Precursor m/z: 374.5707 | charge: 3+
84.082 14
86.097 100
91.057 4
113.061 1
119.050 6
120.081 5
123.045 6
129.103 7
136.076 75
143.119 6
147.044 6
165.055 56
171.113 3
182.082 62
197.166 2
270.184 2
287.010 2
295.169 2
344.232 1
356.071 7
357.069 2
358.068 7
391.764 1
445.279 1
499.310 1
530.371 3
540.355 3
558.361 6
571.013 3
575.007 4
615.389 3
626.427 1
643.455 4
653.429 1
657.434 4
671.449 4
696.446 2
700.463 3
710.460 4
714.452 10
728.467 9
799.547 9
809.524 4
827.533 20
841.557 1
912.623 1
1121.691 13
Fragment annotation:
y1 +Y: 182.082
y2 +L: 295.169
b3 +KSK: 344.232
b4 +T: 445.279
b5 +I: 558.361
b6 +V: 657.434
b7 +G: 714.452
b8 +L: 827.533
b5-H2O: 540.355
b7-H2O: 696.446
b8-H2O: 809.524
a5: 530.371
a8: 799.547
precursor: 1121.691
int. GL-CO: 143.119
int. GL: 171.113
int. IVG: 270.184
imm(K-NH3): 84.082
imm(L/I): 86.097
imm(Y): 136.076
Best candidate: KSKTIVGLLY
Probability: 99%
Modified residues: none | Calculated mass: 1120.6856 Da | Share of listed intensity explained: 69% | Bonds covered: 7 of 9 | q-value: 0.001 | From protein: Probable helicase senataxin (SETX, Q7Z333) | Position in protein: 1969-1978 | Organism: Homo sapiens | Order taken from the database: K1-K3

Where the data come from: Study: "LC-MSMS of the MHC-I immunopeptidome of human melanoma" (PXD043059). Material from Homo sapiens was analysed. Conditions of this sample: extract: MHC class I immunoprecipitated peptides. Prep note: protease digestion skipped. These spectra were measured on orbitrap.